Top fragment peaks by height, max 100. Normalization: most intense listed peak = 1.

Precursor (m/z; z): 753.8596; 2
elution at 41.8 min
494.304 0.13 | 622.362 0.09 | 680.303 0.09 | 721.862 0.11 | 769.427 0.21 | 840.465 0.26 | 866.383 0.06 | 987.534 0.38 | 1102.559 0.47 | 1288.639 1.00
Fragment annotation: y10 at 1288.639, y9 at 1102.559, y8 at 987.534, y7 at 840.465, y6 at 769.427, y4 at 494.304, parent-64^2 at 721.862, y5 at 622.362
Match: AM[+15.9949]WDFAFQALYK (confident)
Modified residues: oxidation on M2 | Elemental formula: C73H99N15O18S | Calculated monoisotopic mass: 1505.7013 Da | Matched intensity: 94% | Cleavages seen: 7 of 11 | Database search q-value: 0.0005 | Neutral mass: 1505.705 Da | Order taken from the database: A1-M2, A9-K12

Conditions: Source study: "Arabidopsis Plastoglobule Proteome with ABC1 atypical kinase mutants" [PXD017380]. Sample from Arabidopsis thaliana. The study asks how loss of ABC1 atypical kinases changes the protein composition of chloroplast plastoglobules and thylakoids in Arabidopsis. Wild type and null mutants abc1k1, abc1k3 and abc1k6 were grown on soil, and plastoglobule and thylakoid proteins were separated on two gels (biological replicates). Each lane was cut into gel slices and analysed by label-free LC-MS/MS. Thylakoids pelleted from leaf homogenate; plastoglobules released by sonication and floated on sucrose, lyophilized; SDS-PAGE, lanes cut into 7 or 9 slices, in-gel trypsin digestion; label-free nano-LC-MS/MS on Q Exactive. Experimental condition: strain: Col-0; time: 2.5 weeks growth; medium: soil, 16 hour photoperiod. Proteins were subjected to digestion with trypsin. Measurements were performed with Q Exactive as the instrument.